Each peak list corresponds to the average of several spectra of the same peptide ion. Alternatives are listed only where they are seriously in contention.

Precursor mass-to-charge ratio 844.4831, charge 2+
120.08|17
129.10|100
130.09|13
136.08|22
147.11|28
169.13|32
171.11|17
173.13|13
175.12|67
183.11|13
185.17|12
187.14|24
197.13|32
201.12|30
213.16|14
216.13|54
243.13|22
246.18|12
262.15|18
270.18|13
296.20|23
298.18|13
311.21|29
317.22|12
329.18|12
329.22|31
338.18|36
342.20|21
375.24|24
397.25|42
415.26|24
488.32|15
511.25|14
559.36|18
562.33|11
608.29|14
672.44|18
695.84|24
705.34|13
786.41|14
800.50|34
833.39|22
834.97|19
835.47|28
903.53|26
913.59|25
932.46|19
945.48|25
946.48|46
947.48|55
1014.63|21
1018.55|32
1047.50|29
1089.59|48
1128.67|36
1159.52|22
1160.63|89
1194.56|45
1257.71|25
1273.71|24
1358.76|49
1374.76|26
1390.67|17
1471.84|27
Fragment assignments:
175.12 y1 +R
262.15 y2 +S
375.24 y3 +I
488.32 y4 +I
559.36 y5 +A
672.44 y6 +L
800.50 y7 +Q
913.59 y8 +L
1014.63 y9 +T
216.13 b2 +SK
329.22 b3 +L
311.21 b3-H2O
835.47 parent-H2O(2+)
Candidate: SKLTEN[Deamidated]TLQLAIISR 0.99
Modified residues: deamidation on N6
Formula: C73H130N20O25
Calculated monoisotopic mass: 1686.9516 Da
Matched intensity: 22%
Protein: Chaperone protein FimC (fimC, P31697)
Position in protein: 132-146
Protein's organism: Escherichia coli
Stretches of unproven order: S1-K2, T4-N6

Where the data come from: Organism(s): Escherichia coli. Peptide fragmentation: HCD.